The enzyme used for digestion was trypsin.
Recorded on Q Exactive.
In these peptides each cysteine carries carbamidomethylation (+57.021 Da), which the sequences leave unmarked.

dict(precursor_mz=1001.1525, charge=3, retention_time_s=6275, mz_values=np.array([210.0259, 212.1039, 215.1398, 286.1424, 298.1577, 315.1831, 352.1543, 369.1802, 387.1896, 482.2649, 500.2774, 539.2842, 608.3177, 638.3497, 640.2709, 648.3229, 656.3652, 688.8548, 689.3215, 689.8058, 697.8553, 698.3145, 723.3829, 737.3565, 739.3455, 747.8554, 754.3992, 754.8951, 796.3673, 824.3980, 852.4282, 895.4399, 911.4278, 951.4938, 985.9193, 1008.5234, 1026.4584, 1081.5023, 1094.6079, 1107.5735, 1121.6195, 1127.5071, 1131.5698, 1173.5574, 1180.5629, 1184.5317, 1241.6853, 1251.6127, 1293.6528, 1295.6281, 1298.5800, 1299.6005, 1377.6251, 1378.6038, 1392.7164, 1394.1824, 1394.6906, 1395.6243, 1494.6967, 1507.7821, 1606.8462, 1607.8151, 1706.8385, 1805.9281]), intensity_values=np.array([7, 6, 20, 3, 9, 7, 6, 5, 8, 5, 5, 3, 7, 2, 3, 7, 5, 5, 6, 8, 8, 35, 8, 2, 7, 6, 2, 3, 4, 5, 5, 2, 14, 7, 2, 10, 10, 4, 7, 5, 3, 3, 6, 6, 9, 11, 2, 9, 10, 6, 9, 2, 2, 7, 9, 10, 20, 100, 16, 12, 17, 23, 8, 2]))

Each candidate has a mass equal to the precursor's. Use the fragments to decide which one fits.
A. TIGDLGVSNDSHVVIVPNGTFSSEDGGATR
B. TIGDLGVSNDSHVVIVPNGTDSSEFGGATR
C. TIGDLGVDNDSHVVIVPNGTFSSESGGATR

B.

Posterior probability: 99%
Fragment assignments: int PN 212.1039 | b2 215.1398 | int IGD 286.1424 | y7(2+) 369.1802 | b4 387.1896 | b5-18 482.2649 | b5 500.2774 | b6-18 539.2842 | y6 608.3177 | b7-18 638.3497 | b13(2+) 648.3229 | b7 656.3652 | b14-18(2+) 688.8548 | y14-18(2+) 689.3215 | y14-17(2+) 689.8058 | b14(2+) 697.8553 | y14(2+) 698.3145 | y7 737.3565 | y15-17(2+) 739.3455 | y15(2+) 747.8554 | b15(2+) 754.3992 | b15(2+) M+1 754.8951 | y8 824.3980 | y9 911.4278 | y10 1026.4584 | y11 1127.5071 | y23(2+) 1173.5574 | y12 1184.5317 | y25(2+) 1251.6127 | b13 1295.6281 | y13 1298.5800 | y14-18 1377.6251 | y14-17 1378.6038 | y28(2+) 1394.1824 | b14 1394.6906 | y14 1395.6243 | y15 1494.6967 | b15 1507.7821 | b16 1606.8462 | y17 1706.8385 | y18 1805.9281